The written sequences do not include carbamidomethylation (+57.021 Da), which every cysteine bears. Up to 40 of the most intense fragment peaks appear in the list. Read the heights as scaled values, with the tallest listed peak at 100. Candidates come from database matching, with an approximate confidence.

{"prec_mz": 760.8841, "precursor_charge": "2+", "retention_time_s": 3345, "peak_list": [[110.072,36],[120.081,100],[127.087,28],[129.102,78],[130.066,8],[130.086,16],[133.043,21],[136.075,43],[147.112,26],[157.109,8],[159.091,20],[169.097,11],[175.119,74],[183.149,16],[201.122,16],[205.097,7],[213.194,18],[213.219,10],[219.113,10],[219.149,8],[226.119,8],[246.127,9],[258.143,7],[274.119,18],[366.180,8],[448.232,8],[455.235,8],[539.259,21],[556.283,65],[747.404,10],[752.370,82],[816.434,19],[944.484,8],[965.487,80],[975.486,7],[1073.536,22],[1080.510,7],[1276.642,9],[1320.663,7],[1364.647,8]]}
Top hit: RGNIDFLQECLR
Confidence in the match: 99%
Lower-ranked matches: none
PTMs: only the fixed ones
Monoisotopic mass: 1519.7565 Da
Error: -1.9 ppm
Bond coverage: 7 of 11
Source protein: Osteoclast-stimulating factor 1 (DPMN_112579, A0A9D4KGK6)
Taxon: Dreissena polymorpha
Stretches of unproven order: G2-I4, F6-L7, C10-L11
Ion assignments: 120.081 is F immonium, 752.370 is prec-17^2, 965.487 is y7, 175.119 is y1, 556.283 is b5, 1073.536 is b9, 133.043 is C(cam) immonium, 539.259 is b5-17, 816.434 is b7, 274.119 is CL internal, 246.127 is CL-28 internal, 944.484 is b8, 448.232 is y3, 157.109 is y1-18, 1364.647 is y11, 1080.510 is y8

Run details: The biological material was derived from Dreissena polymorpha. The enzyme used for digestion was trypsin. Recorded on Q Exactive HF.